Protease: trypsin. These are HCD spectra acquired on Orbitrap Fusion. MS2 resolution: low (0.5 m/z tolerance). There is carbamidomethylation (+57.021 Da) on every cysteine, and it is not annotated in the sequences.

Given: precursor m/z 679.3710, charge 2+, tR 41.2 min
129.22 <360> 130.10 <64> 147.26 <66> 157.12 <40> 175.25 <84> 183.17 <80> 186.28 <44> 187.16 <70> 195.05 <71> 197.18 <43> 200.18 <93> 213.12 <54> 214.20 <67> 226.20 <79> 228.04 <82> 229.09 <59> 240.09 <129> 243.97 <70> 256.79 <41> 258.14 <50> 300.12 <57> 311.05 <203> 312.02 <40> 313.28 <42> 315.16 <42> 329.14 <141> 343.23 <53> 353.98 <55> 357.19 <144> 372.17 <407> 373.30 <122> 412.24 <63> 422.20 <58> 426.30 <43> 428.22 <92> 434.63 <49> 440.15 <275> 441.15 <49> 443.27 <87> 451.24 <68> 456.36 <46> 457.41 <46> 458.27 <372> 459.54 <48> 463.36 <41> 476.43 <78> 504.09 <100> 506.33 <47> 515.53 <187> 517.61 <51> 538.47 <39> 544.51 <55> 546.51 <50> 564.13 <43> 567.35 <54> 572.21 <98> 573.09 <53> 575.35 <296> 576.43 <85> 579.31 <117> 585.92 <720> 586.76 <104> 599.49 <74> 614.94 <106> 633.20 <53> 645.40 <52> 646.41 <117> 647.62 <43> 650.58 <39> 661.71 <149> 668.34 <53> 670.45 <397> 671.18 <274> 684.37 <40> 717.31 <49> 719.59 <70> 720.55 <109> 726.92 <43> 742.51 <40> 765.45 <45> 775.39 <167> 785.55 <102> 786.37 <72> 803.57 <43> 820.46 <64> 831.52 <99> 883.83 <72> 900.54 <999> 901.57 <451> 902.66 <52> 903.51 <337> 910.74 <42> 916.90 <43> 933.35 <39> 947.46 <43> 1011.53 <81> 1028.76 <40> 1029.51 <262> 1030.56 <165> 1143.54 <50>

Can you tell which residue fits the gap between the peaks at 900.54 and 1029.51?
Delta = 128.97; match: glutamate (E) (residue mass 129.04).

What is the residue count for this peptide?
Number of residues: 12.

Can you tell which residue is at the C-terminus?
Arginine, symbol R.

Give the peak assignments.
y1-H2O at 157.12 | y1 at 175.25 | b2-H2O at 183.17 | y2-H2O at 258.14 | b3-H2O at 311.05 | b3 at 329.14 | b4-H2O at 440.15 | b4 at 458.27 | y9++ at 515.53 | y5 at 575.35 | y5 isotope at 576.43 | y10++ at 579.31 | y11++ at 614.94 | b6 at 668.34 | precursor-H2O++ at 670.45 | b7-H2O at 765.45 | y7-H2O at 785.55 | y8 at 900.54 | y8 isotope at 901.57 | y9-H2O at 1011.53 | y9 at 1029.51 | y9 isotope at 1030.56

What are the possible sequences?
EAKEPLDVSLTR
Match confidence: 0.99
Lower-ranked matches: nothing close

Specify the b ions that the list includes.
b3, b4 and b6.

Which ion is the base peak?
m/z 900.54 is y8: the last 8 residues (PLDVSLTR), charge 1+.